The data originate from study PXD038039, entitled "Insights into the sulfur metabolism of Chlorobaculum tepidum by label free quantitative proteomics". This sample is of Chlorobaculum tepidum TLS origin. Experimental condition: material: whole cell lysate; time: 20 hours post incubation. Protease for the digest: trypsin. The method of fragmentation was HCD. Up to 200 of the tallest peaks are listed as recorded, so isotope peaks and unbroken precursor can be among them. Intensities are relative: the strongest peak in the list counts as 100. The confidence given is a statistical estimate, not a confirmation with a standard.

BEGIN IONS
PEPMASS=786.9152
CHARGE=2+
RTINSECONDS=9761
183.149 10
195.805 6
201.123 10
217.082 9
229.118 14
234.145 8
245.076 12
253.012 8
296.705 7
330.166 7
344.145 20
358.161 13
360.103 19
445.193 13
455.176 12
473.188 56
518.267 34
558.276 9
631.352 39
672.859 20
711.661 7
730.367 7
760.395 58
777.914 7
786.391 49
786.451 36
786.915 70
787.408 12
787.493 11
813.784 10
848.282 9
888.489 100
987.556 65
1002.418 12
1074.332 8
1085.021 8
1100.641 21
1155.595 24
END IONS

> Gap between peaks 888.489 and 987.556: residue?
The gap amounts to 99.067; the matching residue is valine (V) at residue mass 99.068.

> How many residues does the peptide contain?
13 amino acid residues.

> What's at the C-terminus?
It is arginine (R).

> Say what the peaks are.
y4 (518.267) | y5 +I (631.352) | y6 +E (760.395) | y7 +K (888.489) | y8 +V (987.556) | y9 +L (1100.641) | y11++ +DE (672.859) | y12++ +D (730.367) | b2 +LD (229.118) | b3 +D (344.145) | b4 +E (473.188) | b4-H2O (455.176) | a2 (201.123) | a4 (445.193) | parent-H2O++ (777.914) | parent++ (786.915) | internal DE-CO (217.082) | internal DE (245.076) | internal EIS (330.166) | internal DEL (358.161) | internal DDE (360.103)

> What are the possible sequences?
LDDELVKEISQQR
Probability: 0.99
Competing matches: none found

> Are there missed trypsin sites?
Uncut after K7; total 1.